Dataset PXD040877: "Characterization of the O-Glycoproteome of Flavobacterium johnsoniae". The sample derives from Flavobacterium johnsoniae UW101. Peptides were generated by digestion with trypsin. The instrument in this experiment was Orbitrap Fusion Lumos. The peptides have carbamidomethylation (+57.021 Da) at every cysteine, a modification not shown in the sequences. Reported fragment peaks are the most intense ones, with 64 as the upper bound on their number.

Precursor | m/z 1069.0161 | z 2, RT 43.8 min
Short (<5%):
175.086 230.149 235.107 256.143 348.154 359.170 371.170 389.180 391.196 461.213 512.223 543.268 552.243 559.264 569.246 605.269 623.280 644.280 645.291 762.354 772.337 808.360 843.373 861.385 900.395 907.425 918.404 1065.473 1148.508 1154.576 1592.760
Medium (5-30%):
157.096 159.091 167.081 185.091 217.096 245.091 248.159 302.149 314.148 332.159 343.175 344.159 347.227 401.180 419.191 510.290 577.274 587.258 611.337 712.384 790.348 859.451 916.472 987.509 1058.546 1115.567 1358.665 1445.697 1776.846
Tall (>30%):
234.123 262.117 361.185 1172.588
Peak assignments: y(2)+ (248.16), y(3)+ (347.23), y(4)+ (510.29), y(5)+ (611.34), y(6)+ (712.38), y(7)+ (859.45), y(8)+ (916.47), y(9)+ (987.51), y(10)+ (1058.55), y(11)+ (1115.57), y(12)+ (1172.59), y(13)+ (1358.67), y(14)+ (1445.70), y(15)+ (1592.76), y(17)+ (1776.85), b(2)+ (262.12), b(3)+ (361.19), y(2)-H2O+ (230.15), y(12)-H2O+ (1154.58), b(2)-NH3+ (245.09), b(3)-H2O+ (343.18), b(3)-NH3+ (344.16), a(2)+ (234.12), internal PS-CO (157.10), internal PS-H2O (167.08), internal PS (185.09), internal SF-H2O (217.10), internal SF (235.11), internal PSF-H2O (314.15), internal PSF (332.16), internal PSFS (419.19), internal PSFSW (605.27), imm. W (159.09)
Best match: NFVPSFSWGGAAGFTTYVTK
Confidence: 99%
Could also be: none in contention
PTMs: none
Molecular formula: C102H141N23O28
Calculated mass: 2136.0316 Da
Precursor mass error: -6.5 ppm
Bond coverage: 16 of 19
Residues whose order the peaks leave open: N1-F2, P4-S5, T19-K20